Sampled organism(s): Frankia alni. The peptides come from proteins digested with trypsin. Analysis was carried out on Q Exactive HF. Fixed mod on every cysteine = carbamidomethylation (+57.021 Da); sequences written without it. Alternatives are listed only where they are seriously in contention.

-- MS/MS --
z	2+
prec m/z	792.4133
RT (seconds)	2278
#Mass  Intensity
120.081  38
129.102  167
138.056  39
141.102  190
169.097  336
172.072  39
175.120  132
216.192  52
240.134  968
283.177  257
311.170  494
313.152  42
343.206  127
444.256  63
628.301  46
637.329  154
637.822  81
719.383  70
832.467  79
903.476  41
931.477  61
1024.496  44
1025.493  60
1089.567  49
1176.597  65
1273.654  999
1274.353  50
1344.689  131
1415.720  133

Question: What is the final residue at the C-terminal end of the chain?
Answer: Arginine, written R.

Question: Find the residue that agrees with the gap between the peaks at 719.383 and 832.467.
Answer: A gap of 113.084 fits leucine or isoleucine (L/I), residue mass 113.084.

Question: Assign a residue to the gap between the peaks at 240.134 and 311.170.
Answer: The separation is 71.036, consistent with alanine (A) at residue mass 71.037.

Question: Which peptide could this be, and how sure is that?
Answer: PAAAPSQEIQFTPAR (confidence 0.99)

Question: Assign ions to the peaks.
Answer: 175.12 y1+; 343.21 y3+; 444.26 y4+; 719.38 y6+; 832.47 y7+; 1089.57 y9+; 1176.60 y10+; 1273.65 y11+; 637.33 y11++; 1344.69 y12+; 1415.72 y13+; 169.10 b2+; 240.13 b3+; 311.17 b4+; 141.10 a2+; 283.18 a4+; 313.15 PSQ internal; 120.08 imm(F)

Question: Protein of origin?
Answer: Aconitate hydratase A (acnA, Q0RP21), residues 64 to 78.